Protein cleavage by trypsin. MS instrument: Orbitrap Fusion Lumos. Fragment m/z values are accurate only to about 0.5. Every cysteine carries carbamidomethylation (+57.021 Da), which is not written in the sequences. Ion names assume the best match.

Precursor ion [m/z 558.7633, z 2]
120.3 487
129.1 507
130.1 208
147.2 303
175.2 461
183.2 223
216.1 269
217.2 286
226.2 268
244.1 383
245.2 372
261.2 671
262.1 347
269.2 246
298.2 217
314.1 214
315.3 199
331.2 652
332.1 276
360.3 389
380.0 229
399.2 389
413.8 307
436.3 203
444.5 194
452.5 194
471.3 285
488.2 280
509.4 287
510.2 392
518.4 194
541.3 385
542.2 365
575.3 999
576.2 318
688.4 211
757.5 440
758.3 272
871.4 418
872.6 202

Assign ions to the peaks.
{"147.2": "y1+", "261.2": "y2+", "360.3": "y3+", "488.2": "y4+", "575.3": "y5+", "688.4": "y6+", "129.1": "y1-H2O+", "471.3": "y4-NH3+", "757.5": "y7-H3PO4+", "871.4": "y8-H3PO4+", "436.3": "y8-H3PO4++", "244.1": "b2-H2O+", "331.2": "b3-H3PO4+", "510.2": "precursor-H3PO4++", "576.2": "y5+ iso1", "872.6": "y8-H3PO4+ iso1"}

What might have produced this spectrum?
1. FNS(+79.97)ISQVNK - near certain

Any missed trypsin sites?
It has none.